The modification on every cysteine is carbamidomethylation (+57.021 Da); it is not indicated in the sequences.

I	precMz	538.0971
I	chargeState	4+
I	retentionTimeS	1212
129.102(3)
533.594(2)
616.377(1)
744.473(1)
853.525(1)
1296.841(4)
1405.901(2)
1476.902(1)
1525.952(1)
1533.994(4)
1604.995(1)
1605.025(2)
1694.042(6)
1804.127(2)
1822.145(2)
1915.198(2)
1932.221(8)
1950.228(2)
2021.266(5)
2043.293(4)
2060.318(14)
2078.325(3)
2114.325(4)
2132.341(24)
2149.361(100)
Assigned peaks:
616.377: y7
744.473: y8 +K
1296.841: y13
1525.952: y16 +GAT
1694.042: y18 +PA
1822.145: y19 +K
1950.228: y20 +K
2021.266: y21 +A
853.525: b9
1405.901: b14
1533.994: b15 +K
1605.025: b16 +A
1804.127: b19 +AGA
1932.221: b20 +K
2060.318: b21 +K
1915.198: b20-NH3
2043.293: b21-NH3
533.594: p-H2O 4+
2149.361: p
Shortlist:
1. KAKKPAGATPKKAKKAAGAKKA: 99%
Chemical formula: C96H177N31O24; Monoisotopic mass: 2148.3583 Da; Explained intensity: 82%; Cleavages seen: 12 of 21; Protein match: Histone H1.5 (H1-5, P16401); Residues: 130-151; Protein's organism: Homo sapiens; Precursor neutral mass: 2148.359 Da; Residues the ladder does not order: P5-A6, G7-T9, P10-K14, A17-A19

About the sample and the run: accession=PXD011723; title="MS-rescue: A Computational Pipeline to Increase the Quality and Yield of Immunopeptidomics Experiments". Taxonomy: Homo sapiens. Recorded for this sample: strain: Jurkat; material: cells; health: T-cell acute lymphoblastic leukemia; treatment: lysis with sodium deoxycholate; dose: 0.25% (w/v); extract: HLA class I immunoprecipitation (W6/32); fraction: pooled odd fractions. No protease digestion was performed before the peptides were measured. These spectra were measured on Orbitrap Fusion Lumos.